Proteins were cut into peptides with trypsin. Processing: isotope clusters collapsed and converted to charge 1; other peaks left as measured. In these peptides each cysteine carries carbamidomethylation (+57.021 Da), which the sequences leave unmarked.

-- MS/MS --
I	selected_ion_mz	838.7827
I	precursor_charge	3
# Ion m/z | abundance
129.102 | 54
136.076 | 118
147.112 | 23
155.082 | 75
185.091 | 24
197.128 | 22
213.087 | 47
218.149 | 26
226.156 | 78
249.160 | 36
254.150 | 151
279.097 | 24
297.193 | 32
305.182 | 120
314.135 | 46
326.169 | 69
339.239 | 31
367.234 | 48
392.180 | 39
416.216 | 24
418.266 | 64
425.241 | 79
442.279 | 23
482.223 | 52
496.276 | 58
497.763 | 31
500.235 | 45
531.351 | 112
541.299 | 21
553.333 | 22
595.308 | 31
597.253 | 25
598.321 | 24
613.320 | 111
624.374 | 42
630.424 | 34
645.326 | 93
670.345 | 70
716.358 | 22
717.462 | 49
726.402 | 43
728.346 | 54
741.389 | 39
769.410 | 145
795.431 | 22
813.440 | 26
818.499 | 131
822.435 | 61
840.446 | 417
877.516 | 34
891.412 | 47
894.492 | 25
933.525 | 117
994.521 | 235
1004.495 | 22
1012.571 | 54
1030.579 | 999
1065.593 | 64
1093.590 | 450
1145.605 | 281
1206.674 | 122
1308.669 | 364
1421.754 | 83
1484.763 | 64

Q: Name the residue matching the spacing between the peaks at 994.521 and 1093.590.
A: The residue mass of valine (V) is 99.068, which matches the gap of 99.069.

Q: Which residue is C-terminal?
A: That is lysine (K).

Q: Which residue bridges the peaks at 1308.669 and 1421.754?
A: Peak-to-peak difference 113.085; matches leucine or isoleucine (L/I), residue mass 113.084.

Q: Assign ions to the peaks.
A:
m/z 147.112: y1 +K
m/z 218.149: y2 +A
m/z 305.182: y3 +S
m/z 418.266: y4 +I
m/z 531.351: y5 +L
m/z 630.424: y6 +V
m/z 818.499: y8 +TS
m/z 933.525: y9 +D
m/z 1030.579: y10 +P
m/z 1145.605: y11 +D
m/z 1308.669: y12 +Y
m/z 1421.754: y13 +I
m/z 541.299: b5
m/z 670.345: b6 +E
m/z 769.410: b7 +V
m/z 840.446: b8 +A
m/z 994.521: b10 +PG
m/z 497.763: b10^2
m/z 1093.590: b11 +V
m/z 1206.674: b12 +I
m/z 1484.763: b14 +YD
m/z 129.102: y1-H2O
m/z 1012.571: y10-H2O
m/z 822.435: b8-H2O
m/z 1065.593: a11
m/z 155.082: internal PG
m/z 185.091: internal DP-CO
m/z 197.128: internal PV
m/z 213.087: internal DP
m/z 226.156: internal KP
m/z 254.150: internal PGV
m/z 279.097: internal YD
m/z 314.135: internal PDT
m/z 326.169: internal PVE
m/z 367.234: internal PGVI
m/z 392.180: internal IYD
m/z 425.241: internal PVEV
m/z 496.276: internal PVEVA
m/z 500.235: internal PDTSV
m/z 613.320: internal PDTSVL
m/z 645.326: internal PGVIYD
m/z 136.076: immonium Y

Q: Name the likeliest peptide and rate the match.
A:
* TDKPVEVAPGVIYDPDTSVLISAK (prob. 99%)